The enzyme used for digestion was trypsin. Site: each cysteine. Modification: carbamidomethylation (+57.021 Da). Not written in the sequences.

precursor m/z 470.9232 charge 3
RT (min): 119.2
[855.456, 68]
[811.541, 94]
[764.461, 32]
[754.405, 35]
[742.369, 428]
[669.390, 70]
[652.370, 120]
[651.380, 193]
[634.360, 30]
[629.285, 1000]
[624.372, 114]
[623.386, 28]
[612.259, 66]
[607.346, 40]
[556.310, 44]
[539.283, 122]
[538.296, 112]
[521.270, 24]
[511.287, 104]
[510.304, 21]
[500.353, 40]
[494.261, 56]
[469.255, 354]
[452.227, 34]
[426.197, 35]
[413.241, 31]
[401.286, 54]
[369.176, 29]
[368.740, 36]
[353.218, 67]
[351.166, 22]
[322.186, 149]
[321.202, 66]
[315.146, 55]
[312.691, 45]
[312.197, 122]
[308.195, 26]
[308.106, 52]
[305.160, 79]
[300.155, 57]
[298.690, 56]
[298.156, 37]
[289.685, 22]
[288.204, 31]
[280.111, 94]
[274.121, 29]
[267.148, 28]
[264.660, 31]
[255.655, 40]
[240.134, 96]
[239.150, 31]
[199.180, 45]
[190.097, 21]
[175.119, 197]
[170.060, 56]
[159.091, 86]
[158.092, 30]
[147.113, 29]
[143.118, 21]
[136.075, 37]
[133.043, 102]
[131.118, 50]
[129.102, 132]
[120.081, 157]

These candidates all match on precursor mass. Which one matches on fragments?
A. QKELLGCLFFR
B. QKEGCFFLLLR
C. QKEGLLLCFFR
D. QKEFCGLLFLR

QKEGLLLCFFR, labeled C. Matching the b and y ions to the spectrum gives 5 for A, 3 for B, 9 for C and 2 for D.

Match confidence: confident, 99%
Marked peaks: 629.285: y4, 742.369: y5, 469.255: y3, 175.119: y1, 651.380: b6-H2O, 120.081: b2-H2O++, 322.186: y2, 539.283: b5-NH3, 652.370: b6-NH3, 538.296: b5-H2O, 133.043: imm(C(cam)), 240.134: b2-NH3, 280.111: int. CF-CO, 305.160: y2-NH3, 669.390: b6, 855.456: y6, 612.259: y4-NH3, 300.155: int. EGL, 315.146: y4++, 308.106: int. CF, 556.310: b5, 426.197: b4-NH3, 452.227: y3-NH3, 764.461: b7-H2O, 413.241: int. EGLL, 239.150: b2-H2O, 158.092: y1-NH3, 369.176: b3-NH3, 274.121: int. LC